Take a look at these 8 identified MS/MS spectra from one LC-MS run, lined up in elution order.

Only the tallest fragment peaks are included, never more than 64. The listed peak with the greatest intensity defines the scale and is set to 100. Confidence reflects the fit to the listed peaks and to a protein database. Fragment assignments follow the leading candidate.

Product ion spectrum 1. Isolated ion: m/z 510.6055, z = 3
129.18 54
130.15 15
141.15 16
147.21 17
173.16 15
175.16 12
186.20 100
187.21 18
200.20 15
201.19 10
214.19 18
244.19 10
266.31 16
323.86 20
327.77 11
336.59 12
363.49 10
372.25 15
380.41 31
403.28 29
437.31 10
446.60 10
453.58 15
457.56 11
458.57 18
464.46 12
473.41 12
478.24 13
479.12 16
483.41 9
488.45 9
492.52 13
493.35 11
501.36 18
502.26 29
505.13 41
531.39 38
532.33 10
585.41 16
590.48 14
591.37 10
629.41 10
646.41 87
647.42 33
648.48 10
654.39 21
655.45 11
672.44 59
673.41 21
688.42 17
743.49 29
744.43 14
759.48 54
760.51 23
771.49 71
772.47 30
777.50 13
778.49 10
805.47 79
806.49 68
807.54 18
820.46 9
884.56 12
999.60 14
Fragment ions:
* 175.16 = y1 +R
* 403.28 = y3 +NN
* 531.39 = y4 +K
* 266.31 = y4²⁺
* 646.41 = y5 +D
* 323.86 = y5²⁺
* 759.48 = y6 +I
* 380.41 = y6²⁺
* 473.41 = y8²⁺ +SV
* 200.20 = b3²⁺ +IRE
* 585.41 = b5 +GE
* 672.44 = b6 +S
* 771.49 = b7 +V
* 884.56 = b8 +I
* 999.60 = b9 +D
* 629.41 = y5-NH3
* 654.39 = b6-H2O
* 327.77 = b6-H2O²⁺
* 532.33 = y4+i
* 647.42 = y5+i
* 655.45 = b6-H2O+i
* 673.41 = b6+i
* 760.51 = y6+i
* 772.47 = b7+i
Best candidate: IREGESVIDKNNR
Certainty: firm, 99%
Error: -0.7 ppm; Protein's organism: Exaiptasia diaphana; Neutral mass: 1528.795 Da; Order not fixed by the main ion series: I1-E3, G4-E5

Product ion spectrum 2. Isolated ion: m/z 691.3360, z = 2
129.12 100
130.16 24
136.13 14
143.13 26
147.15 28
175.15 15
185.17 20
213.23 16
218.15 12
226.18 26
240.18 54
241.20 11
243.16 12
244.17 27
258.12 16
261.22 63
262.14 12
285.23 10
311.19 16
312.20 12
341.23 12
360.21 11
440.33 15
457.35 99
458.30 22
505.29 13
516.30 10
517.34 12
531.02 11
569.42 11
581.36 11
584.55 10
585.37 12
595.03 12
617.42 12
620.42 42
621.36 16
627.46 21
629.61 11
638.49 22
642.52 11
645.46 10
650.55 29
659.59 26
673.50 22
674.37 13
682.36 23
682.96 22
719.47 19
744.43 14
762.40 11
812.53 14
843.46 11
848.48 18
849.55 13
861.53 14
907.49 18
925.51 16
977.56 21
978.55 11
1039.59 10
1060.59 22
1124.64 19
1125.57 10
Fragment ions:
* 147.15 = y1 +K
* 261.22 = y2 +N
* 360.21 = y3 +V
* 457.35 = y4 +P
* 620.42 = y5 +Y
* 719.47 = y6 +V
* 848.48 = y7 +E
* 977.56 = y8 +E
* 1124.64 = y9 +M[+15.9949]
* 258.12 = b2 +EK
* 762.40 = b6
* 925.51 = b7 +Y
* 129.12 = y1-H2O
* 243.16 = y2-H2O
* 244.17 = y2-NH3
* 440.33 = y4-NH3
* 240.18 = b2-H2O
* 516.30 = b4-H2O
* 517.34 = b4-NH3
* 744.43 = b6-H2O
* 907.49 = b7-H2O
* 682.36 = parent-H2O²⁺
* 136.13 = imm Y
* 458.30 = y4+i
* 621.36 = y5+i
* 978.55 = y8+i
* 1125.57 = y9+i
Best candidate: EKM[+15.9949]EEVYPVNK
Certainty: firm, 98%
Error: -1.5 ppm; Protein's organism: Exaiptasia diaphana; Neutral mass: 1380.657 Da; Order not fixed by the main ion series: E1-K2

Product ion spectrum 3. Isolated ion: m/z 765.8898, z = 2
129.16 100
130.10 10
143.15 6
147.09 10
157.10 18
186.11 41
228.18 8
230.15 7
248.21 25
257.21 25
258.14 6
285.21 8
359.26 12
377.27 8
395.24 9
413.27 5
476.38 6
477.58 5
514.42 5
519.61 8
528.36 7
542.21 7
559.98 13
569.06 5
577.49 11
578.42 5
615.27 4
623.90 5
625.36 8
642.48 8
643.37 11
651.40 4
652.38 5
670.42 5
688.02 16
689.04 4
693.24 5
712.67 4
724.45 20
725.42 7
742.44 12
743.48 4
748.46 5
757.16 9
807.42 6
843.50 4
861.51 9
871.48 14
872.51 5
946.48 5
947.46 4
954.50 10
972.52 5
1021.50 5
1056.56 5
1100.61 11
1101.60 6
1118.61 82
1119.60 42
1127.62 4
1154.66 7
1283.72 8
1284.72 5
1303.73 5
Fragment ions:
* 147.09 = y1 +K
* 248.21 = y2 +T
* 377.27 = y3 +E
* 476.38 = y4 +V
* 577.49 = y5 +T
* 724.45 = y6 +F
* 861.51 = y7 +H
* 1021.50 = y8 +C[+57.0215]
* 1118.61 = y9 +P
* 559.98 = y9²⁺
* 623.90 = y10²⁺ +K
* 1303.73 = y11 +G
* 688.02 = y12²⁺ +A
* 157.10 = b2 +GV
* 228.18 = b3 +A
* 285.21 = b4 +G
* 413.27 = b5 +K
* 670.42 = b7 +PC[+57.0215]
* 807.42 = b8 +H
* 954.50 = b9 +F
* 1154.66 = b11 +TV
* 1283.72 = b12 +E
* 230.15 = y2-H2O
* 359.26 = y3-H2O
* 843.50 = y7-H2O
* 1100.61 = y9-H2O
* 643.37 = y11-H2O²⁺
* 395.24 = b5-H2O
* 129.16 = a2
* 257.21 = a4
* 642.48 = b12²⁺ or a7
* 757.16 = parent-H2O²⁺
* 578.42 = y5+i
* 725.42 = y6+i
* 1119.60 = y9+i
* 1284.72 = b12+i
Best candidate: GVAGKPC[+57.0215]HFTVETK
Certainty: firm, 99%
Error: -0.7 ppm; Neutral mass: 1529.765 Da; Order not fixed by the main ion series: G1-V2

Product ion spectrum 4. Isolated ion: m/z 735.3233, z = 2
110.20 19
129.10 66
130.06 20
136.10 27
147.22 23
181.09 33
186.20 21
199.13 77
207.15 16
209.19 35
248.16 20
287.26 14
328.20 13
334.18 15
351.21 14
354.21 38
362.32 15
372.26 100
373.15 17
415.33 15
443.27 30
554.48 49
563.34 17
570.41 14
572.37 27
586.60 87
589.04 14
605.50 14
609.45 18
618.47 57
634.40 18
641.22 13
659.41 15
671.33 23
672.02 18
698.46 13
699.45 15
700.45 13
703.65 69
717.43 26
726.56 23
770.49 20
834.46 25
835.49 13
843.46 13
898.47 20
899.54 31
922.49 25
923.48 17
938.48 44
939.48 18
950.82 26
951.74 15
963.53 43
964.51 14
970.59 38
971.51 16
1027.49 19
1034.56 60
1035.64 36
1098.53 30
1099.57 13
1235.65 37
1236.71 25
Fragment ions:
* 147.22 = y1 +K
* 351.21 = y3 +GM[+15.9949]
* 698.46 = y6 +AM[+15.9949]E
* 898.47 = y8 +SI
* 1027.49 = y9 +E
* 1098.53 = y10 +A
* 1235.65 = y11 +H
* 618.47 = y11²⁺
* 372.26 = b3 +AYH
* 443.27 = b4 +A
* 572.37 = b5 +E
* 659.41 = b6 +S
* 843.46 = b8 +IA
* 589.04 = b11²⁺ +M[+15.9949]EG
* 129.10 = y1-H2O
* 334.18 = y3-NH3
* 354.21 = b3-H2O
* 207.15 = a2
* 415.33 = a4
* 726.56 = parent-H2O²⁺
* 110.20 = imm H
* 136.10 = imm Y
* 373.15 = b3+i
* 1099.57 = y10+i
* 1236.71 = y11+i
Best candidate: AYHAESIAM[+15.9949]EGM[+15.9949]K
Certainty: firm, 99%
Error: -0.4 ppm; Protein's organism: Exaiptasia diaphana; Neutral mass: 1468.632 Da; Order not fixed by the main ion series: A1-Y2, M9-E10

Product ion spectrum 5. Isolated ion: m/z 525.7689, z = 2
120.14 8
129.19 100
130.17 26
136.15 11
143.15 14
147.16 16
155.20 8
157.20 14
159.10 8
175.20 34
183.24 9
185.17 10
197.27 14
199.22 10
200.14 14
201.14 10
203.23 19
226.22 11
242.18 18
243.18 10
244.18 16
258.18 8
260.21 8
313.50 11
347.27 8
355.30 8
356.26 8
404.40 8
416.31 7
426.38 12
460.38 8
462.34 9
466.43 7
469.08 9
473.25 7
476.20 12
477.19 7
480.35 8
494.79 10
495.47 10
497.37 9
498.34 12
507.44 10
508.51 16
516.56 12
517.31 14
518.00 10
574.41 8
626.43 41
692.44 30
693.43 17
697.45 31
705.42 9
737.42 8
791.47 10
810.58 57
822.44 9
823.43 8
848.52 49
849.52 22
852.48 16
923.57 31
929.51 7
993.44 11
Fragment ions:
* 147.16 = y1 +K
* 347.27 = y3 +SL
* 476.20 = y4 +E
* 692.44 = y6 +SE
* 791.47 = y7 +V
* 848.52 = y8 +G
* 203.23 = b2 +TT
* 129.19 = y1-H2O
* 466.43 = y9-H2O²⁺
* 185.17 = b2-H2O
* 242.18 = b3-H2O
* 175.20 = a2
* 260.21 = b3 or y2
* 693.43 = y6+i
* 849.52 = y8+i
Best candidate: TTGVSEESLK
Certainty: firm, 99%
Error: -0.8 ppm; Protein's organism: Exaiptasia diaphana; Neutral mass: 1049.523 Da; Order not fixed by the main ion series: S5-E6, S8-L9

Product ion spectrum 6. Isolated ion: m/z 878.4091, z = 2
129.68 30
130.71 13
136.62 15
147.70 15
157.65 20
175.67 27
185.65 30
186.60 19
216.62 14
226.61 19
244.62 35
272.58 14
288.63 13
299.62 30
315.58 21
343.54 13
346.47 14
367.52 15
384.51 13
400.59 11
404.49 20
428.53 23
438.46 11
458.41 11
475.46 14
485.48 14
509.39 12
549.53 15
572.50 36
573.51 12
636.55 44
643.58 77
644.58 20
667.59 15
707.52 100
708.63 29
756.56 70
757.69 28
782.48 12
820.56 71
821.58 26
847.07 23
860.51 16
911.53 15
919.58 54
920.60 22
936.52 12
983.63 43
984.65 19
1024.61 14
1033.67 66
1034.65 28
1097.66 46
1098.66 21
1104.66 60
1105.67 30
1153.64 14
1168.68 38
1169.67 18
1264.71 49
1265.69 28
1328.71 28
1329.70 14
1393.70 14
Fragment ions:
* 636.55 = y5
* 707.52 = y6 +A
* 820.56 = y7 +I
* 983.63 = y8 +Y
* 1097.66 = y9 +N
* 1168.68 = y10 +A
* 1328.71 = y11 +C[+57.0215]
* 936.52 = b8
* 549.53 = y4 or y9²⁺
* 708.63 = y6+i
* 821.58 = y7+i
* 984.65 = y8+i
* 1098.66 = y9+i
* 1169.67 = y10+i
* 1329.70 = y11+i
Best candidate: IANEC[+57.0215]ANYIASNM[+15.9949]IR
Certainty: firm, 99%
Error: -2.5 ppm; Protein's organism: Exaiptasia diaphana; Neutral mass: 1754.804 Da; Order not fixed by the main ion series: I1-E4, S11-R15

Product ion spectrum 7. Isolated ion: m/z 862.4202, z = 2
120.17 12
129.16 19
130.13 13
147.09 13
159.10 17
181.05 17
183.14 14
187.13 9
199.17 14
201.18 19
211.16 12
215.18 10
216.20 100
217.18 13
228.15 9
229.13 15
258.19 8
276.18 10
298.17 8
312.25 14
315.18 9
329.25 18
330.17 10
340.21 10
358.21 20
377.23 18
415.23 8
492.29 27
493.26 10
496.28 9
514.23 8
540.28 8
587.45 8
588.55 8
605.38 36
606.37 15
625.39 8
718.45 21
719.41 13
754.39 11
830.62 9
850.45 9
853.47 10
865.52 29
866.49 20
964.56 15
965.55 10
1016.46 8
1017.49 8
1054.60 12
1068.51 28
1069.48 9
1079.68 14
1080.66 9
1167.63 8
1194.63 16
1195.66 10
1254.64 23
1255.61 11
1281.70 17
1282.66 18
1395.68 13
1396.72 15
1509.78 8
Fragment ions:
* 147.09 = y1 +K
* 276.18 = y2 +E
* 377.23 = y3 +T
* 492.29 = y4 +D
* 605.38 = y5 +L
* 718.45 = y6 +I
* 865.52 = y7 +F
* 964.56 = y8 +V
* 1079.68 = y9 +D
* 540.28 = y9²⁺
* 1194.63 = y10 +D
* 1281.70 = y11 +S
* 1395.68 = y12 +N
* 216.20 = b2 +SQ
* 329.25 = b3 +L
* 129.16 = y1-H2O
* 258.19 = y2-H2O
* 587.45 = y5-H2O
* 199.17 = b2-NH3
* 312.25 = b3-NH3
* 415.23 = a4
* 853.47 = parent-H2O²⁺
* 120.17 = imm F
* 493.26 = y4+i
* 606.37 = y5+i
* 719.41 = y6+i
* 866.49 = y7+i
* 965.55 = y8+i
* 1080.66 = y9+i
* 1195.66 = y10+i
Best candidate: SQLNSDDVFILDTEK
Certainty: firm, 99%
Error: -3.1 ppm; Protein's organism: Exaiptasia diaphana; Neutral mass: 1722.826 Da; Order not fixed by the main ion series: S1-Q2

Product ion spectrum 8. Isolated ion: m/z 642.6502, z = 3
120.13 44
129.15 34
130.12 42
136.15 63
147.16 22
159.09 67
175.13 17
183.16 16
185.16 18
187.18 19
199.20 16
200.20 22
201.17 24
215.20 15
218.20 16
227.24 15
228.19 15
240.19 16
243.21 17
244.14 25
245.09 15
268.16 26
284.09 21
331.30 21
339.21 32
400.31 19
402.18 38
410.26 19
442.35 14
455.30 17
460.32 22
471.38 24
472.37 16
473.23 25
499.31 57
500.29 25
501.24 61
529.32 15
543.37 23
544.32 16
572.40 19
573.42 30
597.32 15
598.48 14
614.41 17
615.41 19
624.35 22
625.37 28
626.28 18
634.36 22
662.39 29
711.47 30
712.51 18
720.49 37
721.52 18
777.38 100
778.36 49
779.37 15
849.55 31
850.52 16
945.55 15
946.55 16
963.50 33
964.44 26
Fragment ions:
* 147.16 = y1 +K
* 218.20 = y2 +A
* 331.30 = y3 +L
* 460.32 = y4 +E
* 573.42 = y5 +L
* 720.49 = y6 +F
* 849.55 = y7 +E
* 400.31 = b3 +REN
* 499.31 = b4 +V
* 662.39 = b5 +Y
* 777.38 = b6 +D
* 130.12 = y1-NH3
* 200.20 = y2-H2O
* 442.35 = y4-H2O
* 268.16 = b2-H2O
* 634.36 = a5
* 129.15 = a1 or y1-H2O
* 473.23 = b7-H2O²⁺ or y8-H2O²⁺
* 963.50 = b7 or y8
* 120.13 = imm F
* 136.15 = imm Y
* 159.09 = imm W
* 500.29 = b4+i
* 721.52 = y6+i
* 778.36 = b6+i
* 850.52 = y7+i
Best candidate: RENVYDWNEFLELAK
Certainty: firm, 99%
Error: -1.6 ppm; Neutral mass: 1924.929 Da; Order not fixed by the main ion series: R1-N3, W7-N8

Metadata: The sample derives from Exaiptasia diaphana. Protease for the digest: trypsin. Setup: Orbitrap Fusion Lumos, HCD. MS2 resolution: low (0.5 m/z tolerance).